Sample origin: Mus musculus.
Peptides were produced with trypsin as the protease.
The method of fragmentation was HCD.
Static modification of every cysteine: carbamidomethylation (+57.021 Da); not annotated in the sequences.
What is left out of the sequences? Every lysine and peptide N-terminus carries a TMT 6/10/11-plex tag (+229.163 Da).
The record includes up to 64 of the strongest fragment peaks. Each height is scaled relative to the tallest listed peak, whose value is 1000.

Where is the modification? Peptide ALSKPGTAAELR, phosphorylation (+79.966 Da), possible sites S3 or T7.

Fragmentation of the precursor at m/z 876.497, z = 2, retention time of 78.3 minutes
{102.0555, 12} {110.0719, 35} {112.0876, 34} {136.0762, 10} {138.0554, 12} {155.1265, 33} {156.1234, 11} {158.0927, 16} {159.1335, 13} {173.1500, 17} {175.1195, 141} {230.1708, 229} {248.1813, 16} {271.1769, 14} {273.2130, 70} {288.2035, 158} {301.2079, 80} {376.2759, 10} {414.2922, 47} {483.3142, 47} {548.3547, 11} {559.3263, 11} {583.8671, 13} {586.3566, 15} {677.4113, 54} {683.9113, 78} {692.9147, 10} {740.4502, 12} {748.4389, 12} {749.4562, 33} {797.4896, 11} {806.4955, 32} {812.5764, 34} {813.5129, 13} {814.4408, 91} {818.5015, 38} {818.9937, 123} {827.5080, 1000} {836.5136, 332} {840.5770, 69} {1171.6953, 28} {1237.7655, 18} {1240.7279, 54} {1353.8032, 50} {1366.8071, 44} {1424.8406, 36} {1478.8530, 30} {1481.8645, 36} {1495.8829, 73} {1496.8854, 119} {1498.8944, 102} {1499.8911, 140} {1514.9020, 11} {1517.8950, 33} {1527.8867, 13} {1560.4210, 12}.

The site is S3: ALS(ph)KPGTAAELR. The signal assigned to y9++ at 586.3566, y8 at 814.4408 and y9 at 1171.6953 is compatible with S3 and not with T7.

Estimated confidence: 0.99
Matched peaks: immonium E at 102.0555; immonium R-NH3 at 112.0876; y1-NH3 at 158.0927; y1 at 175.1195; tag ion at 230.1708; y2-NH3 at 271.1769; a1 at 273.2130; y2 at 288.2035; b1 at 301.2079; b2 at 414.2922; b3-H3PO4 at 483.3142; b7-H3PO4++ at 548.3547; y5 at 559.3263; b8-H3PO4++ at 583.8671; y9++ at 586.3566; y11-H3PO4++ at 677.4113; b10-H3PO4++ at 683.9113; b11-H3PO4++ at 740.4502; y8 at 814.4408; p-H3PO4++ at 827.5080; b4-H3PO4 at 840.5770; y9 at 1171.6953; b9-H3PO4 at 1237.7655; y10-H3PO4 at 1240.7279; y11-H3PO4 at 1353.8032; b10-H3PO4 at 1366.8071